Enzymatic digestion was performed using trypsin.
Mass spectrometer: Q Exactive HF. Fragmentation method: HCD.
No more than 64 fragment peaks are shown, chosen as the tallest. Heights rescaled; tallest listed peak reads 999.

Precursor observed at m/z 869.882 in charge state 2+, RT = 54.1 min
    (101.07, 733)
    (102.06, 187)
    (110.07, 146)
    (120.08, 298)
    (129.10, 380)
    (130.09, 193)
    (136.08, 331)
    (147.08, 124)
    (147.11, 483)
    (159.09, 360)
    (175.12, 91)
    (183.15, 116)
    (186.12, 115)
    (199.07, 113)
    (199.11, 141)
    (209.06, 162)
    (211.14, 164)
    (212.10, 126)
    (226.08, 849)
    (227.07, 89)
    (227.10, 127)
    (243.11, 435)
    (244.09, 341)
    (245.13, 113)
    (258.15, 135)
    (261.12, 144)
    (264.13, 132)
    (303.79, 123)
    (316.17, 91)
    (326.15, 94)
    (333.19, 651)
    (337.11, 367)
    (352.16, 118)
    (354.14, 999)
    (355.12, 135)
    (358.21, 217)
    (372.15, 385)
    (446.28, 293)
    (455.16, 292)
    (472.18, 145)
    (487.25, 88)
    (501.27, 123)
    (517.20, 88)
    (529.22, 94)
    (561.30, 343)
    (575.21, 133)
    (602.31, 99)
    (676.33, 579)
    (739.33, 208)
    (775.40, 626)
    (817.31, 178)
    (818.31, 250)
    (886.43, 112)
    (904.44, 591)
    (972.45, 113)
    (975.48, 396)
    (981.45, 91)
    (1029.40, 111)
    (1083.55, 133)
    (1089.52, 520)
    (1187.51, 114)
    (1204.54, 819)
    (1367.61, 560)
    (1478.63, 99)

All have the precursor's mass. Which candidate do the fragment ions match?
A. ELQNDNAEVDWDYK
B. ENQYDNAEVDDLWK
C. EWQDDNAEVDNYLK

Final answer: B, ENQYDNAEVDDLWK. Matched b and y ions stand at 1 for A, 13 for B and 1 for C.

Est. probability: 99%
Explained peaks:
- y1, 147.11
- y2, 333.19
- y3, 446.28
- y4, 561.30
- y5, 676.33
- y6, 775.40
- y7, 904.44
- y8, 975.48
- y9, 1089.52
- y10, 1204.54
- y11, 1367.61
- b2, 244.09
- b3, 372.15
- y1-H2O, 129.10
- y1-NH3, 130.09
- y2-NH3, 316.17
- y7-H2O, 886.43
- y10-NH3, 1187.51
- y12-NH3, 1478.63
- y12-H2O^2+, 739.33
- b2-H2O, 226.08
- b2-NH3, 227.07
- b3-H2O, 354.14
- b3-NH3, 355.12
- b4-H2O, 517.20
- b7-H2O, 817.31
- a1, 102.06
- int(NQ), 243.11
- Q immonium, 101.07
- Y immonium, 136.08
- W immonium, 159.09